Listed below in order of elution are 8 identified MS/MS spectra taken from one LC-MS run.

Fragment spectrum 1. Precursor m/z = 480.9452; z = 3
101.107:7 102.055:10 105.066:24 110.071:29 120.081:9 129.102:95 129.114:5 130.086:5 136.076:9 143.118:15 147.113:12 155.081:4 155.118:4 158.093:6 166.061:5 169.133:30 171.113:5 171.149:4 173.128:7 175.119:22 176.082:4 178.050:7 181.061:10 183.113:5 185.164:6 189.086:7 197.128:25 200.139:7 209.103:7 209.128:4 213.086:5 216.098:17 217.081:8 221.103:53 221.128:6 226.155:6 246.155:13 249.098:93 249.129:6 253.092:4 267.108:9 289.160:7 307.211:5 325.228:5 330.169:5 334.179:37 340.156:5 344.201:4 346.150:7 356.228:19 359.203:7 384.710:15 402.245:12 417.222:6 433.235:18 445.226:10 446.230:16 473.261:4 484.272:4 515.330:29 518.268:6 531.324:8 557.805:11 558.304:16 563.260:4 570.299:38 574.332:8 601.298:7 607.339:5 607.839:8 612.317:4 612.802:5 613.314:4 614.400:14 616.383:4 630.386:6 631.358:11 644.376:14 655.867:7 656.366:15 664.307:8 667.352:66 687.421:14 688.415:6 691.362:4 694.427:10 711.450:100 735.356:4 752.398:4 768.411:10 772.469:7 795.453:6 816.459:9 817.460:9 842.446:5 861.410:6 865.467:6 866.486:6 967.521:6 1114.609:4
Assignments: 175.12 [y(1) +R], 359.20 [y(3) +PS], 570.30 [y(5) +PN], 667.35 [y(6) +P], 334.18 [y(6) 2+], 795.45 [y(7) +K], 866.49 [y(8) +A], 967.52 [y(9) +T], 484.27 [y(9) 2+], 1114.61 [y(10) +F], 557.81 [y(10) 2+], 607.34 [y(11) 2+ +V], 655.87 [y(12) 2+ +P], 226.16 [b(2) +KP], 325.23 [b(3) +V], 644.38 [b(6) +FTA], 772.47 [b(7) +K], 158.09 [y(1)-NH3], 209.13 [b(2)-NH3], 307.21 [b(3)-H2O], 101.11 [a(1)], 616.38 [a(6)], 120.08 [Imm-F], 129.11 [Imm-R], 558.30 [y(10) 2+ isotope], 607.84 [y(11) 2+ isotope], 656.37 [y(12) 2+ isotope]
Leading candidate: KPVFTAKPPNPSR picked at isotope +2 [very strong, 99%]
Formula: C66H107N19O17
Monoisotopic mass: 1437.8092 Da
Matched intensity: 25%

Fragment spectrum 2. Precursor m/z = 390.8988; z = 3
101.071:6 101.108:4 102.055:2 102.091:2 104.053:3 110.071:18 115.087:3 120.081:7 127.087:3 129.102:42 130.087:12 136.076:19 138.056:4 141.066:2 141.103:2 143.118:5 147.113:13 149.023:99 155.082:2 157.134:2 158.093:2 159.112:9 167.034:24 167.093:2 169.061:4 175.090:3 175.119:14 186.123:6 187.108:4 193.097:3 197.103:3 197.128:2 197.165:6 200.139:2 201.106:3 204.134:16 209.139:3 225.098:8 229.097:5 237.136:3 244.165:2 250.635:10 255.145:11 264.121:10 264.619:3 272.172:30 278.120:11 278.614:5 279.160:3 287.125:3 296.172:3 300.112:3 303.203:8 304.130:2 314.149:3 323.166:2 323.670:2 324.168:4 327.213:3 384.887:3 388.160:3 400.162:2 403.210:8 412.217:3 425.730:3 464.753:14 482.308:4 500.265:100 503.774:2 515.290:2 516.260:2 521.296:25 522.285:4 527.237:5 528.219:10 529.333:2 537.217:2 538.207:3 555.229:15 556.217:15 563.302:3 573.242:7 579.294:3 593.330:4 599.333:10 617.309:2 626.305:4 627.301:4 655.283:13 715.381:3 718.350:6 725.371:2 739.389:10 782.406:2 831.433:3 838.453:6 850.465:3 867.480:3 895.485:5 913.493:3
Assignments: 147.11 [y(1) +K], 204.13 [y(2) +G], 303.20 [y(3) +V], 715.38 [y(6) +PWE], 464.75 [y(8) 2+ +GR], 521.30 [y(9) 2+ +L], 867.48 [b(7)], 129.10 [y(1)-H2O], 130.09 [y(1)-NH3], 186.12 [y(2)-H2O], 187.11 [y(2)-NH3], 141.10 [b(3)-H2O 2+], 425.73 [b(7)-NH3 2+], 503.77 [b(9)-NH3 2+], 101.11 [a(1)], 384.89 [precursor-NH3 3+], 102.06 [Imm-E]
Leading candidate: KLGRPWEVGK picked at isotope +1 [strong, 90%]
Formula: C54H88N16O13
Monoisotopic mass: 1168.6717 Da
Matched intensity: 20%

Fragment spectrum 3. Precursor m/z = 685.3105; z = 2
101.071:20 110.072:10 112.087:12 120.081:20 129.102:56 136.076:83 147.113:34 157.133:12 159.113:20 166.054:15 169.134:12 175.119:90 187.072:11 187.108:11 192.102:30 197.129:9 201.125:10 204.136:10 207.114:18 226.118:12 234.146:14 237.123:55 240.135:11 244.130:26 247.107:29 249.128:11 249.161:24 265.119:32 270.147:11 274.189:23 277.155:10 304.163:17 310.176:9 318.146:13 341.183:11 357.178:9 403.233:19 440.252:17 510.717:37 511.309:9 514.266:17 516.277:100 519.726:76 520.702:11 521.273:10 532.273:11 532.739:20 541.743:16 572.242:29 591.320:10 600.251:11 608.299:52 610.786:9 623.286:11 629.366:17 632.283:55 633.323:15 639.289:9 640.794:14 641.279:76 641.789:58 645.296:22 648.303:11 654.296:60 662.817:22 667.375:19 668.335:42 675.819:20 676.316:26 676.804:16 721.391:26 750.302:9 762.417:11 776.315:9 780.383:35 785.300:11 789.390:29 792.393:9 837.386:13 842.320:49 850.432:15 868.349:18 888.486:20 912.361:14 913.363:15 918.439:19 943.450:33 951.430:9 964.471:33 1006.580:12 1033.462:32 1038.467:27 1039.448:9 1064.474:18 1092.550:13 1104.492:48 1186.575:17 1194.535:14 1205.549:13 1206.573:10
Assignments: 147.11 [y(1) +K], 204.14 [y(2) +G], 516.28 [y(6)], 629.37 [y(7) +L], 789.39 [y(8) +C[+57.0215]], 918.44 [y(9) +E], 1033.46 [y(10) +D], 1104.49 [y(11) +A], 1205.55 [y(12) +T], 265.12 [b(2) +YT], 129.10 [y(1)-H2O], 187.11 [y(2)-NH3], 247.11 [b(2)-H2O], 318.15 [b(3)-H2O], 237.12 [a(2)], 136.08 [Imm-Y]
Leading candidate: YTADEC[+57.0215]LPGGTGK picked at isotope +1 [very strong, 99%]
Formula: C57H89N15O22S
Monoisotopic mass: 1367.6027 Da
Matched intensity: 25%

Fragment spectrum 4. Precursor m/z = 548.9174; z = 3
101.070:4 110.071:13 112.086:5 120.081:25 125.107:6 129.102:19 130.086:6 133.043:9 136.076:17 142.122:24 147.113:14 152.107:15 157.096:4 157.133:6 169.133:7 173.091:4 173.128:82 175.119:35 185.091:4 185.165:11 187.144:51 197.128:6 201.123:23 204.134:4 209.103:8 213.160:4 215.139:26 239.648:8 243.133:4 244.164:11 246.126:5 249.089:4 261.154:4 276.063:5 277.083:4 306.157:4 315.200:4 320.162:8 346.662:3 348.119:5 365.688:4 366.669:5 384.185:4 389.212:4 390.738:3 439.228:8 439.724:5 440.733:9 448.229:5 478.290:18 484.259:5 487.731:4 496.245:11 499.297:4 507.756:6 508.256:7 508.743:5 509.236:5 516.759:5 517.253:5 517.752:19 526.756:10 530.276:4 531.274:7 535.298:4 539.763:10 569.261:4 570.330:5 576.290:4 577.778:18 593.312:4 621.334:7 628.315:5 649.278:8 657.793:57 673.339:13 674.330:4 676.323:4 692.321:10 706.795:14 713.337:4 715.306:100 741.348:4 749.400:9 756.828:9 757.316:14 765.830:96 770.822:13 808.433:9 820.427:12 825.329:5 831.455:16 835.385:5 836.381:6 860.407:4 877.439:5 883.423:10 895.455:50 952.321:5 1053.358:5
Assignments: 175.12 [y(1) +R], 478.29 [y(3) +FR], 239.65 [y(3) 2+], 593.31 [y(4) +D], 365.69 [y(5) 2+ +H], 877.44 [y(6) +F], 439.23 [y(6) 2+], 496.25 [y(7) 2+ +N], 577.78 [y(8) 2+ +Y], 657.79 [y(9) 2+ +C[+57.0215]], 715.31 [y(10) 2+ +D], 765.83 [y(11) 2+ +T], 215.14 [b(2) +LT], 576.29 [y(4)-NH3], 860.41 [y(6)-NH3], 487.73 [y(7)-NH3 2+], 569.26 [y(8)-NH3 2+], 649.28 [y(9)-NH3 2+], 706.80 [y(10)-NH3 2+], 756.83 [y(11)-H2O 2+], 757.32 [y(11)-NH3 2+], 197.13 [b(2)-H2O], 187.14 [a(2)], 276.06 [int(DC[+57.0215])], 110.07 [Imm-H], 112.09 [Imm-R-NH3], 120.08 [Imm-F], 133.04 [Imm-C(cam)], 136.08 [Imm-Y]
Leading candidate: LTDC[+57.0215]YNFHDFRR picked at isotope +1 [very strong, 99%]
Formula: C72H102N22O21S
Monoisotopic mass: 1642.7311 Da
Matched intensity: 48%

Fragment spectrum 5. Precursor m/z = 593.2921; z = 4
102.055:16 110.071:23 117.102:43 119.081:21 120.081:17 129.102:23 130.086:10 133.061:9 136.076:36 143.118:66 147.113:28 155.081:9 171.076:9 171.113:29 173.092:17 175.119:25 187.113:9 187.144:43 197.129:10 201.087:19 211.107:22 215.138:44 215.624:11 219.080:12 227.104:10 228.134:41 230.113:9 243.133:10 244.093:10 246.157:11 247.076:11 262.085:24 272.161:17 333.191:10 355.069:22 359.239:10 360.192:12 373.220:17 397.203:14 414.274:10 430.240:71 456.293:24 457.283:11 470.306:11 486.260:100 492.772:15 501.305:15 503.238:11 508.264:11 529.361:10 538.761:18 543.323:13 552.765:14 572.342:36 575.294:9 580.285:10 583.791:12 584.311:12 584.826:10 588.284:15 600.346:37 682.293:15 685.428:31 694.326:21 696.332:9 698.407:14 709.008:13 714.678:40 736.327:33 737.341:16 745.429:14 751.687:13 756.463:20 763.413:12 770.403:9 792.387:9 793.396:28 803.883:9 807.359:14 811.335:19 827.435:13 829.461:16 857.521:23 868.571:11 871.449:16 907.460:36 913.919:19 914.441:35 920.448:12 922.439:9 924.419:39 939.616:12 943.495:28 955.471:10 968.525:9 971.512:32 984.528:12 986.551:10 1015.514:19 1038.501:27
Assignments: 175.12 [y(1) +R], 373.22 [y(3) +PT], 187.11 [y(3) 2+], 430.24 [y(4) +G], 215.62 [y(4) 2+], 543.32 [y(5) +I], 600.35 [y(6) +G], 763.41 [y(7) +Y], 907.46 [y(9) +GS], 1038.50 [y(10) +M], 588.28 [y(11) 2+ +H], 714.68 [y(20) 3+], 228.13 [b(2) +VQ], 803.88 [b(15) 2+], 913.92 [b(17) 2+ +YG], 211.11 [b(2)-NH3], 102.06 [Imm-E], 110.07 [Imm-H], 120.08 [Imm-F], 136.08 [Imm-Y]
Leading candidate: VQGPDGKEHFVHMGSYGIGPTR picked at isotope +1 [strong, 90%]
Formula: C104H157N31O31S
Monoisotopic mass: 2368.1382 Da
Matched intensity: 25%

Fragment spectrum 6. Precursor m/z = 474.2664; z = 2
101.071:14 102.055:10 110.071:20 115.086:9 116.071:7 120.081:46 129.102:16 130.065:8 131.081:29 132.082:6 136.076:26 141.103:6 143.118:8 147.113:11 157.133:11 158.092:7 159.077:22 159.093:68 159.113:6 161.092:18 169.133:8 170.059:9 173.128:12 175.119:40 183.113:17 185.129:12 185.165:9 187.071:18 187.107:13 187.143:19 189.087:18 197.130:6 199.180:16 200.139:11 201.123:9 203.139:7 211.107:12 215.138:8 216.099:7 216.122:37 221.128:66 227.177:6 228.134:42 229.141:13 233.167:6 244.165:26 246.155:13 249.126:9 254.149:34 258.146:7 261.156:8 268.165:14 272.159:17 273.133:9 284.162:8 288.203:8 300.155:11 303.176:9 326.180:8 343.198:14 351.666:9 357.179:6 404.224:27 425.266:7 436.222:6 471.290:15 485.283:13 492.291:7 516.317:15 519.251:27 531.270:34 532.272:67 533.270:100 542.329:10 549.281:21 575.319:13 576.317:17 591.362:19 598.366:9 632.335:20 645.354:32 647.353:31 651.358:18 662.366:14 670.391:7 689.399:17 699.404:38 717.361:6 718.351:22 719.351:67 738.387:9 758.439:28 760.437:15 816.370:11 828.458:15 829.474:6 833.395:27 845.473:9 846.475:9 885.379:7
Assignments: 175.12 [y(1) +R], 516.32 [y(4) +ELV], 645.35 [y(5) +E], 758.44 [y(6) +L], 845.47 [y(7) +S], 189.09 [b(2) +TS], 158.09 [y(1)-NH3], 284.16 [b(3)-H2O], 161.09 [a(2)], 102.06 [Imm-E], 846.48 [y(7) isotope]
Leading candidate: TSLEELVR picked at isotope +1 [strong, 85%]
Formula: C40H71N11O15
Monoisotopic mass: 945.5131 Da
Matched intensity: 11%

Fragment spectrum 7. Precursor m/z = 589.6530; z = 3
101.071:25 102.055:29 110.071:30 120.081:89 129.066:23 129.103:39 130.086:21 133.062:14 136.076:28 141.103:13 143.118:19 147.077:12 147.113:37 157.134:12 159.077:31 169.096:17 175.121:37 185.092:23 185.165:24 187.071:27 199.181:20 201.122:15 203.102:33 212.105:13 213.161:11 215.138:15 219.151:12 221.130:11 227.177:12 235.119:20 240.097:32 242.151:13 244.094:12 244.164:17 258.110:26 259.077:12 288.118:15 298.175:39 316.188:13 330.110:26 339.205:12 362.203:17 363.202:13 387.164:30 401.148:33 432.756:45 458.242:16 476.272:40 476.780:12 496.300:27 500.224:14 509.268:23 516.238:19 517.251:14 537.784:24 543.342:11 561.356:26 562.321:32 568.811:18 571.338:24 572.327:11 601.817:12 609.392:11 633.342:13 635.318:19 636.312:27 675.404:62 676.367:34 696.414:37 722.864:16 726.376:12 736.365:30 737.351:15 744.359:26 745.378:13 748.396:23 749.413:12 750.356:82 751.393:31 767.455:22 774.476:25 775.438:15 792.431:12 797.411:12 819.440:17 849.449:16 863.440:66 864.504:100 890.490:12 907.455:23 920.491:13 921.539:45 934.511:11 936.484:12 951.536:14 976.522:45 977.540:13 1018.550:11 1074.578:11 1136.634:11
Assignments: 175.12 [y(1) +R], 496.30 [y(4) +ALH], 609.39 [y(5) +I], 696.41 [y(6) +S], 767.46 [y(7) +A], 864.50 [y(8) +P], 432.76 [y(8) 2+], 951.54 [y(9) +S], 476.27 [y(9) 2+], 1136.63 [y(12) +GGA], 568.81 [y(12) 2+], 819.44 [y(17) 2+], 517.25 [b(5)], 744.36 [b(8) +IGG], 934.51 [y(9)-NH3], 212.11 [b(2)-CH4SO], 259.08 [b(2)-NH3], 330.11 [b(3)-NH3], 401.15 [b(4)-NH3], 500.22 [b(5)-NH3], 101.07 [a(1)], 242.15 [int(AAV)], 110.07 [Imm-H]
Leading candidate: QM[+15.9949]AAVIGGASPASIALHR picked at isotope +1 [very strong, 99%]
Formula: C75H128N24O23S
Monoisotopic mass: 1764.9305 Da
Matched intensity: 25%

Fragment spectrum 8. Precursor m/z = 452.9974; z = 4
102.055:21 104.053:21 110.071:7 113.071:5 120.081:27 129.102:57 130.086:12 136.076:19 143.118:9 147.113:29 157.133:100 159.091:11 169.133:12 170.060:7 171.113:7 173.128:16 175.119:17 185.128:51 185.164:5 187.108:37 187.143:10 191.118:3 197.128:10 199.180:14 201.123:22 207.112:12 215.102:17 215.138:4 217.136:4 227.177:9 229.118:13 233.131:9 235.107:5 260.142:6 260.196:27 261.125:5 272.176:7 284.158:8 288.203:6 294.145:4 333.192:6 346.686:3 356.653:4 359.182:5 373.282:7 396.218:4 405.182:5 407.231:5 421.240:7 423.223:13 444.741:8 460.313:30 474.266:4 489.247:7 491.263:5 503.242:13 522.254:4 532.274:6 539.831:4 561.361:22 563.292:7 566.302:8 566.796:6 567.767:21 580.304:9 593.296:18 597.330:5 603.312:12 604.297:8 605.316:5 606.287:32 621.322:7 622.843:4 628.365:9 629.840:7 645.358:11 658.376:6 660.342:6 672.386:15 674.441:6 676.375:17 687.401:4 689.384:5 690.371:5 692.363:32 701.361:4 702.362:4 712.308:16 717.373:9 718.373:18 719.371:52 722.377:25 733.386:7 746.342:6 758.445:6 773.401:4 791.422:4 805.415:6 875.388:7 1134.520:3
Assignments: 147.11 [y(1) +K], 260.20 [y(2) +L], 373.28 [y(3) +I], 187.14 [y(3) 2+], 460.31 [y(4) +S], 561.36 [y(5) +T], 674.44 [y(6) +L], 260.14 [b(2) +MK], 712.31 [b(6)], 356.65 [b(6) 2+], 405.18 [b(7) 2+ +P], 503.24 [b(9) 2+ +PV], 1134.52 [b(10) +E], 567.77 [b(10) 2+], 129.10 [y(1)-H2O], 130.09 [y(1)-NH3], 272.18 [y(5)-H2O 2+], 539.83 [y(10)-H2O 2+], 102.06 [Imm-E], 104.05 [Imm-M], 110.07 [Imm-H]
Leading candidate: MKEEGHPPVELTSILK picked at isotope +1 [very strong, 99%]
Formula: C80H134N20O25S
Monoisotopic mass: 1806.9550 Da
Matched intensity: 26%

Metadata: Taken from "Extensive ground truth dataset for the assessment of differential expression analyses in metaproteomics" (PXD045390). enzyme=trypsin. Acquired on Orbitrap Exploris 480 with HCD.